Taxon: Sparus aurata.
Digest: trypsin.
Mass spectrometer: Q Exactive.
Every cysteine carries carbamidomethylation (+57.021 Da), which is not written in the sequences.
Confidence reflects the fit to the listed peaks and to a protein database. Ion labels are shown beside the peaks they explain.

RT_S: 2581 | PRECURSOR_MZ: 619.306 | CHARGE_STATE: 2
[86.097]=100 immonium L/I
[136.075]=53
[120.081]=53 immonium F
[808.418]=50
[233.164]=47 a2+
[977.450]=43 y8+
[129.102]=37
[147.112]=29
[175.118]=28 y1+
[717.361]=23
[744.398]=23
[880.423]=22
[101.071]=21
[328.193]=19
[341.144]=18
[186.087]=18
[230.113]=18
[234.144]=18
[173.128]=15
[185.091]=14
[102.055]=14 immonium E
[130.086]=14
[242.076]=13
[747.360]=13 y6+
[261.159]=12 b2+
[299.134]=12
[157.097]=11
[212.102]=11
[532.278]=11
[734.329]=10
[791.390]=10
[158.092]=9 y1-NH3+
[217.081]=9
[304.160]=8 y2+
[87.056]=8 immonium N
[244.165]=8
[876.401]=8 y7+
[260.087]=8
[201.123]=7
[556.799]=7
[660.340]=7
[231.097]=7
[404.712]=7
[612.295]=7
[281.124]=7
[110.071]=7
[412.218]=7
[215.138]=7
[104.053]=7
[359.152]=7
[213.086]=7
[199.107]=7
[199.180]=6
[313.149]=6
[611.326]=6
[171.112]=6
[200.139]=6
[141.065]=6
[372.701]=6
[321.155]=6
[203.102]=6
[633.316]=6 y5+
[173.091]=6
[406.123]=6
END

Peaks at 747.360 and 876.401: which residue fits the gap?
Gap: 129.041 | Match: glutamate (E) | Residue mass: 129.043

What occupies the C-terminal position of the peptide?
R, that is, arginine.

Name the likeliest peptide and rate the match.
- FITENTVEER: 99%

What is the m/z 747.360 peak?
m/z 747.360 is y6+: the last 6 residues (NTVEER), charge 1+.

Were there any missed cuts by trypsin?
There are none.

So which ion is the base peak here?
The identity of the m/z 86.097 peak is immonium L/I: the immonium ion of leucine or isoleucine.